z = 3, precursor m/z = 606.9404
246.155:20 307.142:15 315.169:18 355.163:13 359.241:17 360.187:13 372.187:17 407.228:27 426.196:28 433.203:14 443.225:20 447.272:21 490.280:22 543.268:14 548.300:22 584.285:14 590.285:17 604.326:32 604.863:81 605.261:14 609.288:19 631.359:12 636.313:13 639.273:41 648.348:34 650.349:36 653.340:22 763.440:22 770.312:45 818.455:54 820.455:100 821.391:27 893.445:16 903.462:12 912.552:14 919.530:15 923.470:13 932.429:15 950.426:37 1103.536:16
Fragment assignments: {"821.391": "y(7)+", "950.426": "y(8)+", "639.273": "b(6)+", "770.312": "b(7)+", "932.429": "y(8)-H2O+", "426.196": "b(8)-H2O++"}
Proposed peptide: HSEVGEMVEEDESLTK
Certainty: highly likely
Formula: C74H119N19O32S
Error: +0.2 ppm
Share of listed intensity explained: 19%
Bonds covered: 4 of 15
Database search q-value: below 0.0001
Measured neutral mass: 1817.799 Da

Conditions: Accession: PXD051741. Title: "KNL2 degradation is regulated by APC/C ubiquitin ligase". Sample species: Arabidopsis thaliana. Recorded for this sample: extract: IgG bead affinity purification, in-gel tryptic digest. Proteolysis: trypsin. Mass spectrometer: maXis.